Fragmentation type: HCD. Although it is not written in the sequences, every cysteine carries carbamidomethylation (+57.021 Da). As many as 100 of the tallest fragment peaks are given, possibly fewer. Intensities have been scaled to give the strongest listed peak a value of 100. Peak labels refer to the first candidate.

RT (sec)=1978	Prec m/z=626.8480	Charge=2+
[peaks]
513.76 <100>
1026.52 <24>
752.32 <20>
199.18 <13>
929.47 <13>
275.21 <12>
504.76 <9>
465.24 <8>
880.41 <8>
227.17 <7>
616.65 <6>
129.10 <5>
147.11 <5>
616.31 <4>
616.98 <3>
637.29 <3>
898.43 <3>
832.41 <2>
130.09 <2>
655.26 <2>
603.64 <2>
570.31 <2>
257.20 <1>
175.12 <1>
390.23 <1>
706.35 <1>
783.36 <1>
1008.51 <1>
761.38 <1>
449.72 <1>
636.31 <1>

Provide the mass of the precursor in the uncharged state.
A neutral mass of 1251.681 Da follows from (m/z − 1.00728) × 2.

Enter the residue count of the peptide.
11 residues.

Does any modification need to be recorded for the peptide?
None.

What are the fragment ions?
y1-H2O (129.10) | y1-NH3 (130.09) | y1 (147.11) | a2 (199.18) | b2 (227.17) | y2-H2O (257.20) | y2 (275.21) | y3 (390.23) | y8 2+ (465.24) | y9-H2O 2+ (504.76) | y9 2+ (513.76) | y10 2+ (570.31) | internal-PPANQE (637.29) | internal-PANQED (655.26) | y6 (761.38) | y7 (832.41) | y8 (929.47) | y9-H2O (1008.51) | y9 (1026.52)

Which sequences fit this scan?
ILPPANQEDKK (confidence 99%)

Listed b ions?
b2.

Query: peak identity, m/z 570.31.
m/z 570.31 represents y10 2+, namely the last 10 residues (LPPANQEDKK), charge 2+.

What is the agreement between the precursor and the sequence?
The m/z calculates to 626.8484, so the error is -0.7 ppm.

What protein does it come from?
Nucleoplasmin-2 (NPM2, Q86SE8), residues 64 to 74.